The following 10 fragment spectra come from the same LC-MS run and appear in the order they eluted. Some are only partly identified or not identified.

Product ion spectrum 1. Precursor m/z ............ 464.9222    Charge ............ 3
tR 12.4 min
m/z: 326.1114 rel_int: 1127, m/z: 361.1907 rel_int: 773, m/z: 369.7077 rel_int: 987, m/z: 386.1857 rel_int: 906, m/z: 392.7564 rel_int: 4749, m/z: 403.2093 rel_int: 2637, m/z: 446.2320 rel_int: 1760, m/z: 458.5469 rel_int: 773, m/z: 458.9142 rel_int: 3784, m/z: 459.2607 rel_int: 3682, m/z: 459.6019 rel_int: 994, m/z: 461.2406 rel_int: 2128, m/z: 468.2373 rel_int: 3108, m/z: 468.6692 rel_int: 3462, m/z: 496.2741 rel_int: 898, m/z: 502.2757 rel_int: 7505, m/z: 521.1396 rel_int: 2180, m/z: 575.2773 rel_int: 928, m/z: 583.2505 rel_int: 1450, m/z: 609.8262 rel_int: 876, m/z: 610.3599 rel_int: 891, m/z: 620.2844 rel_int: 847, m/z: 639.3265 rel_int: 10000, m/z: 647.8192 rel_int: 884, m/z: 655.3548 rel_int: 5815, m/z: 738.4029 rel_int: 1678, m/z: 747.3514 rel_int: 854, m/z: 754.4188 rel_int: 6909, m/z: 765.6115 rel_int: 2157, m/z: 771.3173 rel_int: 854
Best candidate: QVRDGVVHVNNR (0.90)
Mods: none; Explained intensity: 55%; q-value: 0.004; Measured neutral mass: 1391.745 Da
Assignments:
m/z: 326.1114 rel_int: 1127 ann: unassigned, m/z: 361.1907 rel_int: 773 ann: y6-NH3++, m/z: 369.7077 rel_int: 987 ann: y6++, m/z: 386.1857 rel_int: 906 ann: y3-NH3, m/z: 392.7564 rel_int: 4749 ann: unassigned, m/z: 403.2093 rel_int: 2637 ann: y3, m/z: 446.2320 rel_int: 1760 ann: unassigned, m/z: 458.5469 rel_int: 773 ann: unassigned, m/z: 458.9142 rel_int: 3784 ann: prec-H2O+++, m/z: 459.2607 rel_int: 3682 ann: unassigned, m/z: 459.6019 rel_int: 994 ann: unassigned, m/z: 461.2406 rel_int: 2128 ann: unassigned, m/z: 468.2373 rel_int: 3108 ann: unassigned, m/z: 468.6692 rel_int: 3462 ann: unassigned, m/z: 496.2741 rel_int: 898 ann: unassigned, m/z: 502.2757 rel_int: 7505 ann: y4, m/z: 521.1396 rel_int: 2180 ann: unassigned, m/z: 575.2773 rel_int: 928 ann: unassigned, m/z: 583.2505 rel_int: 1450 ann: unassigned, m/z: 609.8262 rel_int: 876 ann: b11++, m/z: 610.3599 rel_int: 891 ann: unassigned, m/z: 620.2844 rel_int: 847 ann: unassigned, m/z: 639.3265 rel_int: 10000 ann: y5, m/z: 647.8192 rel_int: 884 ann: unassigned, m/z: 655.3548 rel_int: 5815 ann: b6, m/z: 738.4029 rel_int: 1678 ann: y6, m/z: 747.3514 rel_int: 854 ann: unassigned, m/z: 754.4188 rel_int: 6909 ann: b7, m/z: 765.6115 rel_int: 2157 ann: unassigned, m/z: 771.3173 rel_int: 854 ann: unassigned

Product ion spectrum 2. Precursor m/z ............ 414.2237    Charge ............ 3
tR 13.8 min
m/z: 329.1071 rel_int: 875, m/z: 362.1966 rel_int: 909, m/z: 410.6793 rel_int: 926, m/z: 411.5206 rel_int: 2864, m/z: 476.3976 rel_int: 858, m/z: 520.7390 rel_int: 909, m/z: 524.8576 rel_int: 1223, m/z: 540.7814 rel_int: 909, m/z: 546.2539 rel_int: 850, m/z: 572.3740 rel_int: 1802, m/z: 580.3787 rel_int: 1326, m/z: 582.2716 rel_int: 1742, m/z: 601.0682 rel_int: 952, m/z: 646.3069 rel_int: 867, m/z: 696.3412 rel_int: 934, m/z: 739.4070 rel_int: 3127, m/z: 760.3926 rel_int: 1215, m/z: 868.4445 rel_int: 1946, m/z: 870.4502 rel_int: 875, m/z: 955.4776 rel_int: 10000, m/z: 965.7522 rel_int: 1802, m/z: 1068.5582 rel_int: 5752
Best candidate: TALSETAKD(+14.02)YK (0.25) / TALSETAK(+14.02)DYK (0.10) / something else (0.65)
The site of the modification is ambiguous.
Measured neutral mass: 1239.649 Da
Assignments for the leading candidate:
m/z: 329.1071 rel_int: 875 ann: unassigned, m/z: 362.1966 rel_int: 909 ann: unassigned, m/z: 410.6793 rel_int: 926 ann: unassigned, m/z: 411.5206 rel_int: 2864 ann: unassigned, m/z: 476.3976 rel_int: 858 ann: unassigned, m/z: 520.7390 rel_int: 909 ann: unassigned, m/z: 524.8576 rel_int: 1223 ann: unassigned, m/z: 540.7814 rel_int: 909 ann: unassigned, m/z: 546.2539 rel_int: 850 ann: unassigned, m/z: 572.3740 rel_int: 1802 ann: unassigned, m/z: 580.3787 rel_int: 1326 ann: unassigned, m/z: 582.2716 rel_int: 1742 ann: unassigned, m/z: 601.0682 rel_int: 952 ann: unassigned, m/z: 646.3069 rel_int: 867 ann: unassigned, m/z: 696.3412 rel_int: 934 ann: unassigned, m/z: 739.4070 rel_int: 3127 ann: y6, m/z: 760.3926 rel_int: 1215 ann: unassigned, m/z: 868.4445 rel_int: 1946 ann: y7, m/z: 870.4502 rel_int: 875 ann: unassigned, m/z: 955.4776 rel_int: 10000 ann: y8, m/z: 965.7522 rel_int: 1802 ann: unassigned, m/z: 1068.5582 rel_int: 5752 ann: y9

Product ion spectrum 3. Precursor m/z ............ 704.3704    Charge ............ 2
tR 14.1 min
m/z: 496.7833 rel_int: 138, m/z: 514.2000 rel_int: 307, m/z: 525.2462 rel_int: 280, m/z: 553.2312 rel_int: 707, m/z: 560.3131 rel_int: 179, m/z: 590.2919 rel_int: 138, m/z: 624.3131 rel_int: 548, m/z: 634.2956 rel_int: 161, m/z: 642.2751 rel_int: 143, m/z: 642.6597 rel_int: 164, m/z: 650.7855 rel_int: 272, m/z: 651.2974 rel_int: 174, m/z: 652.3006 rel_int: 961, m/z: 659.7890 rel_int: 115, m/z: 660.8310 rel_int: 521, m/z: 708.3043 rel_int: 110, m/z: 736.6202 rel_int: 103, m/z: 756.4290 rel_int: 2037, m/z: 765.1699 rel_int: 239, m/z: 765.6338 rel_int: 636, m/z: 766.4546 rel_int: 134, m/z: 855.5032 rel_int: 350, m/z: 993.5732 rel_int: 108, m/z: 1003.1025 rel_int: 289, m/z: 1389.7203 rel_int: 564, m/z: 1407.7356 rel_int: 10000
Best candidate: GTAGEHVPVGTVQR (0.90)
Mods: none; Explained intensity: 75%; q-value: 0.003; Measured neutral mass: 1406.726 Da
Assignments:
m/z: 496.7833 rel_int: 138 ann: y9++, m/z: 514.2000 rel_int: 307 ann: unassigned, m/z: 525.2462 rel_int: 280 ann: unassigned, m/z: 553.2312 rel_int: 707 ann: b6, m/z: 560.3131 rel_int: 179 ann: y5, m/z: 590.2919 rel_int: 138 ann: unassigned, m/z: 624.3131 rel_int: 548 ann: unassigned, m/z: 634.2956 rel_int: 161 ann: b7-H2O, m/z: 642.2751 rel_int: 143 ann: unassigned, m/z: 642.6597 rel_int: 164 ann: unassigned, m/z: 650.7855 rel_int: 272 ann: unassigned, m/z: 651.2974 rel_int: 174 ann: unassigned, m/z: 652.3006 rel_int: 961 ann: b7, m/z: 659.7890 rel_int: 115 ann: unassigned, m/z: 660.8310 rel_int: 521 ann: unassigned, m/z: 708.3043 rel_int: 110 ann: unassigned, m/z: 736.6202 rel_int: 103 ann: unassigned, m/z: 756.4290 rel_int: 2037 ann: y7, m/z: 765.1699 rel_int: 239 ann: unassigned, m/z: 765.6338 rel_int: 636 ann: unassigned, m/z: 766.4546 rel_int: 134 ann: unassigned, m/z: 855.5032 rel_int: 350 ann: y8, m/z: 993.5732 rel_int: 108 ann: unassigned, m/z: 1003.1025 rel_int: 289 ann: unassigned, m/z: 1389.7203 rel_int: 564 ann: unassigned, m/z: 1407.7356 rel_int: 10000 ann: prec

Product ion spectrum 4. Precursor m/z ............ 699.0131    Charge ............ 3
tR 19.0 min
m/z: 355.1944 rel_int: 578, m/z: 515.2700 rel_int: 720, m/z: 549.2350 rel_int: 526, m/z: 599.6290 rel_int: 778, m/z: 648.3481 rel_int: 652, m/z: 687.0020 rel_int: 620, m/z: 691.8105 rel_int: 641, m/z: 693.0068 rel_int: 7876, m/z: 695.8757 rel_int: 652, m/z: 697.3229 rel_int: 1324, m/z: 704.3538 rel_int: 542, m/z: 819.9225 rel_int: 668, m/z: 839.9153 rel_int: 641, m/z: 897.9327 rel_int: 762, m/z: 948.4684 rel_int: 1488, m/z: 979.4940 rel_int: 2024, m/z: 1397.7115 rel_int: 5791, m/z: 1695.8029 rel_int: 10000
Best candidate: none found
Measured neutral mass: 2094.017 Da

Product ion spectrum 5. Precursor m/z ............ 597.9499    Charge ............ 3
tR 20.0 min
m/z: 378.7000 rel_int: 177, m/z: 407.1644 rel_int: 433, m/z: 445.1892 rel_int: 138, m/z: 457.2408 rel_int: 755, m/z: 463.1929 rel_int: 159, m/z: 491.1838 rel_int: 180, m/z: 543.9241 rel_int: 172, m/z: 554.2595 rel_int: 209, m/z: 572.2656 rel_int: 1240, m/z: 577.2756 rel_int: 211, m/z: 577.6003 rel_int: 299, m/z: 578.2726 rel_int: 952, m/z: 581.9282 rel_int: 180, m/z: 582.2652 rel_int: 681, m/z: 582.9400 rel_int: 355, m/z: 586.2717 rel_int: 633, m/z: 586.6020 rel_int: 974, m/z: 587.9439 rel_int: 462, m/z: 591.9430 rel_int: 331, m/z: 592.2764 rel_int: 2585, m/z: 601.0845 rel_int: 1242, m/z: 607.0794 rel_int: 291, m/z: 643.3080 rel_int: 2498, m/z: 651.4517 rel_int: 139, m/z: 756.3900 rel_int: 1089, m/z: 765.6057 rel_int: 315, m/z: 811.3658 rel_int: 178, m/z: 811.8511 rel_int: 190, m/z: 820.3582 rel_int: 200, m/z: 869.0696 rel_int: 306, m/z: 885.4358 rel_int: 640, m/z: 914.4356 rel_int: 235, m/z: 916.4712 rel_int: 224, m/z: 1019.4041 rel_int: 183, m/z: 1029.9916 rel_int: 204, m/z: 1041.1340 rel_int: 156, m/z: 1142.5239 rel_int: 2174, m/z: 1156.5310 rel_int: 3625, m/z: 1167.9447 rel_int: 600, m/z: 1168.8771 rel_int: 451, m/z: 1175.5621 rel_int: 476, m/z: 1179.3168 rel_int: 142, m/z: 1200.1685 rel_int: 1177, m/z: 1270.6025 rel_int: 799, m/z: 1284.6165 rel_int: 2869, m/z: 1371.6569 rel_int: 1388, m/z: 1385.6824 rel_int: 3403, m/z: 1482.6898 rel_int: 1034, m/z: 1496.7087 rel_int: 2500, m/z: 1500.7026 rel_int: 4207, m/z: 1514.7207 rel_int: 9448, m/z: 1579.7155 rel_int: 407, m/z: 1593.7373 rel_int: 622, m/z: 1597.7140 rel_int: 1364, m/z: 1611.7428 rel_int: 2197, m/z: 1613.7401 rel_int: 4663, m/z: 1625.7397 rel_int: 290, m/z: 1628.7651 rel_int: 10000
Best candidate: YNETK(+14.02)PC(+57.02)ELADYFK (0.50) / YNE(+14.02)TKPC(+57.02)ELADYFK (0.30) / something else (0.20)
The site of the modification is ambiguous.
Measured neutral mass: 1790.828 Da
Assignments for the leading candidate:
m/z: 378.7000 rel_int: 177 ann: y6++, m/z: 407.1644 rel_int: 433 ann: unassigned, m/z: 445.1892 rel_int: 138 ann: b7-H2O++, m/z: 457.2408 rel_int: 755 ann: y3, m/z: 463.1929 rel_int: 159 ann: unassigned, m/z: 491.1838 rel_int: 180 ann: b4-NH3, m/z: 543.9241 rel_int: 172 ann: unassigned, m/z: 554.2595 rel_int: 209 ann: y4-H2O, m/z: 572.2656 rel_int: 1240 ann: y4, m/z: 577.2756 rel_int: 211 ann: unassigned, m/z: 577.6003 rel_int: 299 ann: unassigned, m/z: 578.2726 rel_int: 952 ann: unassigned, m/z: 581.9282 rel_int: 180 ann: unassigned, m/z: 582.2652 rel_int: 681 ann: unassigned, m/z: 582.9400 rel_int: 355 ann: unassigned, m/z: 586.2717 rel_int: 633 ann: unassigned, m/z: 586.6020 rel_int: 974 ann: unassigned, m/z: 587.9439 rel_int: 462 ann: unassigned, m/z: 591.9430 rel_int: 331 ann: prec-H2O+++, m/z: 592.2764 rel_int: 2585 ann: prec-NH3+++, m/z: 601.0845 rel_int: 1242 ann: unassigned, m/z: 607.0794 rel_int: 291 ann: unassigned, m/z: 643.3080 rel_int: 2498 ann: y5, m/z: 651.4517 rel_int: 139 ann: unassigned, m/z: 756.3900 rel_int: 1089 ann: y6, m/z: 765.6057 rel_int: 315 ann: unassigned, m/z: 811.3658 rel_int: 178 ann: unassigned, m/z: 811.8511 rel_int: 190 ann: unassigned, m/z: 820.3582 rel_int: 200 ann: unassigned, m/z: 869.0696 rel_int: 306 ann: unassigned, m/z: 885.4358 rel_int: 640 ann: y7, m/z: 914.4356 rel_int: 235 ann: unassigned, m/z: 916.4712 rel_int: 224 ann: unassigned, m/z: 1019.4041 rel_int: 183 ann: b8-NH3, m/z: 1029.9916 rel_int: 204 ann: unassigned, m/z: 1041.1340 rel_int: 156 ann: unassigned, m/z: 1142.5239 rel_int: 2174 ann: y9, m/z: 1156.5310 rel_int: 3625 ann: unassigned, m/z: 1167.9447 rel_int: 600 ann: unassigned, m/z: 1168.8771 rel_int: 451 ann: unassigned, m/z: 1175.5621 rel_int: 476 ann: unassigned, m/z: 1179.3168 rel_int: 142 ann: unassigned, m/z: 1200.1685 rel_int: 1177 ann: unassigned, m/z: 1270.6025 rel_int: 799 ann: unassigned, m/z: 1284.6165 rel_int: 2869 ann: y10, m/z: 1371.6569 rel_int: 1388 ann: unassigned, m/z: 1385.6824 rel_int: 3403 ann: y11, m/z: 1482.6898 rel_int: 1034 ann: unassigned, m/z: 1496.7087 rel_int: 2500 ann: y12-H2O, m/z: 1500.7026 rel_int: 4207 ann: unassigned, m/z: 1514.7207 rel_int: 9448 ann: y12, m/z: 1579.7155 rel_int: 407 ann: unassigned, m/z: 1593.7373 rel_int: 622 ann: unassigned, m/z: 1597.7140 rel_int: 1364 ann: unassigned, m/z: 1611.7428 rel_int: 2197 ann: y13-NH3, m/z: 1613.7401 rel_int: 4663 ann: unassigned, m/z: 1625.7397 rel_int: 290 ann: unassigned, m/z: 1628.7651 rel_int: 10000 ann: y13

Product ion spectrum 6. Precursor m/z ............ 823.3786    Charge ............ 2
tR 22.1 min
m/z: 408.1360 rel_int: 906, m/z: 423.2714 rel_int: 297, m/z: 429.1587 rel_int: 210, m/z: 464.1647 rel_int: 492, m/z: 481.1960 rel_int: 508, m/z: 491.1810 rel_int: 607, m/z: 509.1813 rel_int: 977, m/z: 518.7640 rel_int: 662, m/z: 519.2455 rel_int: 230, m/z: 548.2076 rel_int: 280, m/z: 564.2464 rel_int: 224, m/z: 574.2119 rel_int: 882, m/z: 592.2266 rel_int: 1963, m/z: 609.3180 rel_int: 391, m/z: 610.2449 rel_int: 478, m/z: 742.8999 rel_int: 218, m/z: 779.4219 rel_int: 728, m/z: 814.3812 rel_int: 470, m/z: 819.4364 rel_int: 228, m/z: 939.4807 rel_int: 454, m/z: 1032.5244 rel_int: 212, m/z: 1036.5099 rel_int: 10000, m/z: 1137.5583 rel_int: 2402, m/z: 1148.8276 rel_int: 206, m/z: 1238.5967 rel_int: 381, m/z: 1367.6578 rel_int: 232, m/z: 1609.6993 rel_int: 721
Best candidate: YDETTPC(+57.02)GLGEYLK (0.90)
Mods: carbamidomethylation on C7; Explained intensity: 80%; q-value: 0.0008; Measured neutral mass: 1644.743 Da
Assignments:
m/z: 408.1360 rel_int: 906 ann: b3, m/z: 423.2714 rel_int: 297 ann: unassigned, m/z: 429.1587 rel_int: 210 ann: unassigned, m/z: 464.1647 rel_int: 492 ann: unassigned, m/z: 481.1960 rel_int: 508 ann: unassigned, m/z: 491.1810 rel_int: 607 ann: b4-H2O, m/z: 509.1813 rel_int: 977 ann: b4, m/z: 518.7640 rel_int: 662 ann: y9++, m/z: 519.2455 rel_int: 230 ann: unassigned, m/z: 548.2076 rel_int: 280 ann: unassigned, m/z: 564.2464 rel_int: 224 ann: unassigned, m/z: 574.2119 rel_int: 882 ann: unassigned, m/z: 592.2266 rel_int: 1963 ann: b5-H2O, m/z: 609.3180 rel_int: 391 ann: y5, m/z: 610.2449 rel_int: 478 ann: b5, m/z: 742.8999 rel_int: 218 ann: unassigned, m/z: 779.4219 rel_int: 728 ann: y7, m/z: 814.3812 rel_int: 470 ann: prec-H2O++, m/z: 819.4364 rel_int: 228 ann: unassigned, m/z: 939.4807 rel_int: 454 ann: unassigned, m/z: 1032.5244 rel_int: 212 ann: unassigned, m/z: 1036.5099 rel_int: 10000 ann: y9, m/z: 1137.5583 rel_int: 2402 ann: y10, m/z: 1148.8276 rel_int: 206 ann: unassigned, m/z: 1238.5967 rel_int: 381 ann: y11, m/z: 1367.6578 rel_int: 232 ann: y12, m/z: 1609.6993 rel_int: 721 ann: unassigned

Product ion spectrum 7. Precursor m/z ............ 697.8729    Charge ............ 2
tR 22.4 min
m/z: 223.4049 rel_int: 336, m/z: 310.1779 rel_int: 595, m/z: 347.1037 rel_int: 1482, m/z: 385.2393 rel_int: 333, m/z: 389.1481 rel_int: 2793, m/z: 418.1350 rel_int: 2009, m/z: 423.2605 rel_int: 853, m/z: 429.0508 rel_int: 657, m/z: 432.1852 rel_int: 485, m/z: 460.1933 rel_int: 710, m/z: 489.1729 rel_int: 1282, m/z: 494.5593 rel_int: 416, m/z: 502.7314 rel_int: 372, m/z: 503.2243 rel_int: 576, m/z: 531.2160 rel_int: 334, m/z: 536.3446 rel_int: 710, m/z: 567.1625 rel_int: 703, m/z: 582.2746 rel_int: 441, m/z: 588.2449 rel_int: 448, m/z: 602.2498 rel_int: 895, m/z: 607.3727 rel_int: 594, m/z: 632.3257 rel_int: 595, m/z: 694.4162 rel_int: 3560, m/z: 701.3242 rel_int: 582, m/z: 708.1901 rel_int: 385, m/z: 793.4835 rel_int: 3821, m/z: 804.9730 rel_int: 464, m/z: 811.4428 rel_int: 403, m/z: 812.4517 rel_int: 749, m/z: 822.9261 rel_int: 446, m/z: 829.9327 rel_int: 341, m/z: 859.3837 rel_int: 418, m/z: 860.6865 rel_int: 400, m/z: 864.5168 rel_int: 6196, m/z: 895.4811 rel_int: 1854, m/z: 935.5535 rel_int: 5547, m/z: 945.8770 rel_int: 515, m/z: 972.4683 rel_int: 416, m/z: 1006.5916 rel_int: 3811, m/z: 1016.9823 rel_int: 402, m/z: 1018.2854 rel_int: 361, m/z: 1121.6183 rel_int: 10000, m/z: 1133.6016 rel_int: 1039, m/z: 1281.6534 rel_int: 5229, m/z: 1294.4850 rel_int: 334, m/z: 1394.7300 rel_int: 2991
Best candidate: unassigned
Measured neutral mass: 1393.731 Da

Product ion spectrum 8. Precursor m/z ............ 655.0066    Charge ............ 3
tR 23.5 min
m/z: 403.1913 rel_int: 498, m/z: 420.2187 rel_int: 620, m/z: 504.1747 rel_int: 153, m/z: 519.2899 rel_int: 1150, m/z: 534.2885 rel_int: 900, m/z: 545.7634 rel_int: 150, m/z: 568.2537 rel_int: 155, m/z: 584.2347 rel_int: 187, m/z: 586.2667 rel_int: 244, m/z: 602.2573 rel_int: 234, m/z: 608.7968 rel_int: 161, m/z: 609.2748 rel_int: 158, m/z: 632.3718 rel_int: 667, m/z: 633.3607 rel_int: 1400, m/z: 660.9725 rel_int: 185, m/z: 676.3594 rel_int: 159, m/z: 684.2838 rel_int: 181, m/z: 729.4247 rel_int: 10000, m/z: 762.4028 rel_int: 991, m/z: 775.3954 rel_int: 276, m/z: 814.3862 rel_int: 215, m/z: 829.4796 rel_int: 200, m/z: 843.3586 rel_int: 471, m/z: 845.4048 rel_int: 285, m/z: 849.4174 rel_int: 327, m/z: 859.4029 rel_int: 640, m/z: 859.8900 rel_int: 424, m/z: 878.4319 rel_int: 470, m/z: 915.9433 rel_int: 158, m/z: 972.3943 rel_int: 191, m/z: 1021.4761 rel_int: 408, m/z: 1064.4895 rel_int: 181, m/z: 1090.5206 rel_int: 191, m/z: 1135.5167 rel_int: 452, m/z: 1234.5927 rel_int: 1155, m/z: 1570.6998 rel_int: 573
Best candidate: ISYIVESNDNVPLVSTGR (0.90)
Mods: none; Explained intensity: 60%; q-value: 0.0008; Measured neutral mass: 1961.998 Da
Assignments:
m/z: 403.1913 rel_int: 498 ann: y4-NH3, m/z: 420.2187 rel_int: 620 ann: y4, m/z: 504.1747 rel_int: 153 ann: unassigned, m/z: 519.2899 rel_int: 1150 ann: y5, m/z: 534.2885 rel_int: 900 ann: unassigned, m/z: 545.7634 rel_int: 150 ann: unassigned, m/z: 568.2537 rel_int: 155 ann: unassigned, m/z: 584.2347 rel_int: 187 ann: unassigned, m/z: 586.2667 rel_int: 244 ann: unassigned, m/z: 602.2573 rel_int: 234 ann: unassigned, m/z: 608.7968 rel_int: 161 ann: unassigned, m/z: 609.2748 rel_int: 158 ann: unassigned, m/z: 632.3718 rel_int: 667 ann: y6, m/z: 633.3607 rel_int: 1400 ann: unassigned, m/z: 660.9725 rel_int: 185 ann: unassigned, m/z: 676.3594 rel_int: 159 ann: unassigned, m/z: 684.2838 rel_int: 181 ann: unassigned, m/z: 729.4247 rel_int: 10000 ann: y7, m/z: 762.4028 rel_int: 991 ann: unassigned, m/z: 775.3954 rel_int: 276 ann: unassigned, m/z: 814.3862 rel_int: 215 ann: unassigned, m/z: 829.4796 rel_int: 200 ann: unassigned, m/z: 843.3586 rel_int: 471 ann: unassigned, m/z: 845.4048 rel_int: 285 ann: unassigned, m/z: 849.4174 rel_int: 327 ann: unassigned, m/z: 859.4029 rel_int: 640 ann: unassigned, m/z: 859.8900 rel_int: 424 ann: unassigned, m/z: 878.4319 rel_int: 470 ann: unassigned, m/z: 915.9433 rel_int: 158 ann: unassigned, m/z: 972.3943 rel_int: 191 ann: unassigned, m/z: 1021.4761 rel_int: 408 ann: b9, m/z: 1064.4895 rel_int: 181 ann: unassigned, m/z: 1090.5206 rel_int: 191 ann: unassigned, m/z: 1135.5167 rel_int: 452 ann: b10, m/z: 1234.5927 rel_int: 1155 ann: b11, m/z: 1570.6998 rel_int: 573 ann: unassigned

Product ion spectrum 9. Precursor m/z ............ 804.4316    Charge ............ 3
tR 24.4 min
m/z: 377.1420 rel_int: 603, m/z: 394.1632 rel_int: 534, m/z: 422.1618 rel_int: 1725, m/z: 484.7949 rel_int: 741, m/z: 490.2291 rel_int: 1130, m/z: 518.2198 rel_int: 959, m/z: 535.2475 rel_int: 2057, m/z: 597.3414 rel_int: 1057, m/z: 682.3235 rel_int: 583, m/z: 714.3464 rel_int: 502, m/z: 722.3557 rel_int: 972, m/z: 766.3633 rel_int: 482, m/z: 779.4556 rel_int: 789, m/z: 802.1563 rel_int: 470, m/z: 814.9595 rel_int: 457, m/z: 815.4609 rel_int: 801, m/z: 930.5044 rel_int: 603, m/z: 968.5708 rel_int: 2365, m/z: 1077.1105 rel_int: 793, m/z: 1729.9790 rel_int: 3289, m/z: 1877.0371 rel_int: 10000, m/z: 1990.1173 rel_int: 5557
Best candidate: SGNYIFTAGH(+57.02)LPQPIGGDLIVGK (0.35) / something else (0.65)
Measured neutral mass: 2410.273 Da
Assignments:
m/z: 377.1420 rel_int: 603 ann: unassigned, m/z: 394.1632 rel_int: 534 ann: unassigned, m/z: 422.1618 rel_int: 1725 ann: b4, m/z: 484.7949 rel_int: 741 ann: y10++, m/z: 490.2291 rel_int: 1130 ann: unassigned, m/z: 518.2198 rel_int: 959 ann: b5-NH3, m/z: 535.2475 rel_int: 2057 ann: b5, m/z: 597.3414 rel_int: 1057 ann: y12++, m/z: 682.3235 rel_int: 583 ann: b6, m/z: 714.3464 rel_int: 502 ann: unassigned, m/z: 722.3557 rel_int: 972 ann: b13++, m/z: 766.3633 rel_int: 482 ann: unassigned, m/z: 779.4556 rel_int: 789 ann: y15++, m/z: 802.1563 rel_int: 470 ann: unassigned, m/z: 814.9595 rel_int: 457 ann: y16++, m/z: 815.4609 rel_int: 801 ann: y16++ iso1, m/z: 930.5044 rel_int: 603 ann: y18-NH3++, m/z: 968.5708 rel_int: 2365 ann: y10, m/z: 1077.1105 rel_int: 793 ann: y20++, m/z: 1729.9790 rel_int: 3289 ann: y17, m/z: 1877.0371 rel_int: 10000 ann: y18, m/z: 1990.1173 rel_int: 5557 ann: y19

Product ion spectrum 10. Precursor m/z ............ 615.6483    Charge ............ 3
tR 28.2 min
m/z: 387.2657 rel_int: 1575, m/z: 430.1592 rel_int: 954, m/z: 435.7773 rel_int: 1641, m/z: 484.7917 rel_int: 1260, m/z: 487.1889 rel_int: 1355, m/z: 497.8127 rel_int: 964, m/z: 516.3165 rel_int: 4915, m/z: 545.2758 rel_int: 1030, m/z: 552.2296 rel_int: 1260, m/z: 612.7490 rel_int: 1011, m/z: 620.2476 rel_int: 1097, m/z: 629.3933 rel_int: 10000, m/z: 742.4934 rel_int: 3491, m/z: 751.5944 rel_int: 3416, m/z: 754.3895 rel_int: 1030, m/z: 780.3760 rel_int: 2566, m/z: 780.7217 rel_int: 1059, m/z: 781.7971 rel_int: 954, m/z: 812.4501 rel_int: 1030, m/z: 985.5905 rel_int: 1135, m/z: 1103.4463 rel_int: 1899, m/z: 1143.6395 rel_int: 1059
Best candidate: N(+0.98)GAWGSQSADQIIEVIR (0.85) / something else (0.15)
Mods: deamidation on N1; Explained intensity: 58%; Measured neutral mass: 1843.923 Da
Assignments:
m/z: 387.2657 rel_int: 1575 ann: y3, m/z: 430.1592 rel_int: 954 ann: unassigned, m/z: 435.7773 rel_int: 1641 ann: y7++, m/z: 484.7917 rel_int: 1260 ann: unassigned, m/z: 487.1889 rel_int: 1355 ann: b5, m/z: 497.8127 rel_int: 964 ann: unassigned, m/z: 516.3165 rel_int: 4915 ann: y4, m/z: 545.2758 rel_int: 1030 ann: unassigned, m/z: 552.2296 rel_int: 1260 ann: unassigned, m/z: 612.7490 rel_int: 1011 ann: unassigned, m/z: 620.2476 rel_int: 1097 ann: unassigned, m/z: 629.3933 rel_int: 10000 ann: y5, m/z: 742.4934 rel_int: 3491 ann: y6, m/z: 751.5944 rel_int: 3416 ann: unassigned, m/z: 754.3895 rel_int: 1030 ann: unassigned, m/z: 780.3760 rel_int: 2566 ann: unassigned, m/z: 780.7217 rel_int: 1059 ann: unassigned, m/z: 781.7971 rel_int: 954 ann: unassigned, m/z: 812.4501 rel_int: 1030 ann: unassigned, m/z: 985.5905 rel_int: 1135 ann: unassigned, m/z: 1103.4463 rel_int: 1899 ann: b11, m/z: 1143.6395 rel_int: 1059 ann: y10

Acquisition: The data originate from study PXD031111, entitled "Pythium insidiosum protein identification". Source organism: Pythium sp. PV So7. The study profiles the secreted/extracellular proteome (secretome) of the human and animal pathogenic oomycete Pythium insidiosum, strain Pi-S, a clinical isolate. Cell-free culture filtrates from cultures grown at ambient (25 °C) and body (37 °C) temperature were analysed in duplicate to find temperature-responsive secreted proteins. Cell-free culture filtrate from Sabouraud dextrose broth cultures (7 days), concentrated, separated by SDS-PAGE, gel lanes cut and in-gel trypsin digested; nano-LC C18 (45 min gradient), micrOTOF-Q II data-dependent MS/MS; Mascot search against the Pi-S genome. Peptides were produced with trypsin as the protease. The peptides were measured on Bruker Daltonics micrOTOF series.